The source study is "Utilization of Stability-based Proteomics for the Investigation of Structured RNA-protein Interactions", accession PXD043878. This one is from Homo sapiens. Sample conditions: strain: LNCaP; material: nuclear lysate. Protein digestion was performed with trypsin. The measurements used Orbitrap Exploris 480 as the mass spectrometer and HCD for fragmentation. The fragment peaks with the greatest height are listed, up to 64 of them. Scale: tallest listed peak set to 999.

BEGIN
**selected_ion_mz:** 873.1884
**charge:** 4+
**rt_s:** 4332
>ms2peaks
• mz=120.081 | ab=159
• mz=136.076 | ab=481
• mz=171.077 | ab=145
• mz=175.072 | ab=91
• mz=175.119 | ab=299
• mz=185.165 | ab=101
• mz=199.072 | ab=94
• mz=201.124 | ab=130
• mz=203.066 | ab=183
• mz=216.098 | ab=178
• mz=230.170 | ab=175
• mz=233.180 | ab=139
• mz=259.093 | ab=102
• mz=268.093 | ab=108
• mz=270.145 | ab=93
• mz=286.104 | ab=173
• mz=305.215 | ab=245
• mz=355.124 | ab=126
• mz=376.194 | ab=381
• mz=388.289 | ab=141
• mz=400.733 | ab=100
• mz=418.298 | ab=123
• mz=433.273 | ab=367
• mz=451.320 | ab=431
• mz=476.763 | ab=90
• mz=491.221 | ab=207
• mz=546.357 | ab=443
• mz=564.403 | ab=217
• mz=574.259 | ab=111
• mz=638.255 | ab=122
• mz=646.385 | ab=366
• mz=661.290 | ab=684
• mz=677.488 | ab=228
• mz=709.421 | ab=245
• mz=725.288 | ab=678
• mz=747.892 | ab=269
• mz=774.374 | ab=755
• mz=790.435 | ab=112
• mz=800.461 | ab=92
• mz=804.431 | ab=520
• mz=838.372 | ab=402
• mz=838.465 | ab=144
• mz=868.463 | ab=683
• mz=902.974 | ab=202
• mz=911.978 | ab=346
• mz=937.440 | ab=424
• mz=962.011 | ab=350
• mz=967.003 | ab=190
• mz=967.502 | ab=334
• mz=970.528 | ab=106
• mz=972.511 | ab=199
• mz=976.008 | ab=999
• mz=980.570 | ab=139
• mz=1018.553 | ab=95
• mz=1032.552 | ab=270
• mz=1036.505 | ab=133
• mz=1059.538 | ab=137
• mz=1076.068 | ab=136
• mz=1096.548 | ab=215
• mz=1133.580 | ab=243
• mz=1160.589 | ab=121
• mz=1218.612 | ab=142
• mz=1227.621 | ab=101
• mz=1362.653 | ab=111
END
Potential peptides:
1. [TMTpro]-QLYEEEIRELQSQISDTSVVLSM[Oxidation]DNSR: near certain, 99%
PTMs: a TMTpro tag on the N-terminus and oxidation on M23 | Chemical formula: C140[13C]7H242N38[15N]2O55S | Theoretical neutral mass: 3488.7265 Da | Backbone bonds with an ion: 22 of 26 | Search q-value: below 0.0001 | Protein: Keratin, type II cytoskeletal 8 (KRT8, P05787) | Species: Homo sapiens | Neutral mass: 3488.724 Da | Stretches of unproven order: I7-E9, T17-S18, N25-S26
Assignments: b13++ = 976.008, y7-CH4SO = 774.374, y6-CH4SO = 661.290, b11++ = 868.463, y6 = 725.288, b10++ = 804.431, imm Y = 136.076, b2 = 546.357, y8 = 937.440, y7 = 838.372, y3 = 376.194, b1 = 433.273, b12++ = 911.978, b5 = 967.502, y1 = 175.119, b14++ = 1032.552, b9++ = 747.892, cleaved tag = 305.215, b3 = 709.421, b16++ = 1133.580, b6 = 1096.548, y4 = 491.221, b12-H2O++ = 902.974, y9-CH4SO = 972.511, b13-H2O++ = 967.003, internal-SD = 203.066, internal-QS = 216.098, b4 = 838.465, b18-H2O++ = 1218.612, y10-CH4SO = 1059.538, b15++ = 1076.068, y9 = 1036.505, internal-IS = 201.124, y5 = 638.255, y11-CH4SO = 1160.589, y13-CH4SO = 1362.653, y5-CH4SO = 574.259, internal-EE = 259.093, b18++ = 1227.621, internal-SD-CO = 175.072